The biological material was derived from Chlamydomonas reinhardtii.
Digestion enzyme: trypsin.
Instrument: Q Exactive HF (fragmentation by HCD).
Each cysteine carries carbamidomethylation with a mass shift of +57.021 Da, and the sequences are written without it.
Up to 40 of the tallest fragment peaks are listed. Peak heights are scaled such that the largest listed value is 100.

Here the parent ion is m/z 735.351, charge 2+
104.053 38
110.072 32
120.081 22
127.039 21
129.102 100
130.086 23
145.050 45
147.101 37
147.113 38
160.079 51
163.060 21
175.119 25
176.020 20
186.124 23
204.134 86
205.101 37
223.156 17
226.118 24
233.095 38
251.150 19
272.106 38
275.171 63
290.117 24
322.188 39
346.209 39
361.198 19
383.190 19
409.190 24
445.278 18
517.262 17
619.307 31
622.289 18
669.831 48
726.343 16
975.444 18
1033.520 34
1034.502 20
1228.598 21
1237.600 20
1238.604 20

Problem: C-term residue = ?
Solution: Lysine, written K.

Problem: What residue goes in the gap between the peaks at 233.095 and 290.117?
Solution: For a gap of 57.022, the match is glycine (G), with residue mass 57.021.

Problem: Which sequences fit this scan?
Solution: MTGFSDKEEVAAGK (0.99)

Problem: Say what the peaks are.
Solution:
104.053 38 imm. M
110.072 32 ?
120.081 22 imm. F
127.039 21 ?
129.102 100 y1-18
130.086 23 y1-17
145.050 45 ?
147.101 37 ?
147.113 38 y1
160.079 51 ?
163.060 21 ?
175.119 25 ?
176.020 20 ?
186.124 23 y2-18
204.134 86 y2
205.101 37 a2
223.156 17 ?
226.118 24 ?
233.095 38 b2
251.150 19 ?
272.106 38 b3-18
275.171 63 y3
290.117 24 b3
322.188 39 ?
346.209 39 y4
361.198 19 ?
383.190 19 ?
409.190 24 ?
445.278 18 y5
517.262 17 y10^2
619.307 31 y12^2
622.289 18 ?
669.831 48 y13^2
726.343 16 parent-18^2
975.444 18 ?
1033.520 34 y10
1034.502 20 ?
1228.598 21 ?
1237.600 20 y12
1238.604 20 y12 isotope

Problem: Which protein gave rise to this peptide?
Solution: DJ-1/PfpI domain-containing protein (CHLRE_01g004900v5, A0A2K3E4Y8), residues 156 to 169.

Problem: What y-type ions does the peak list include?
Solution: y1, y2, y3, y4, y5, y10, y12 and y13.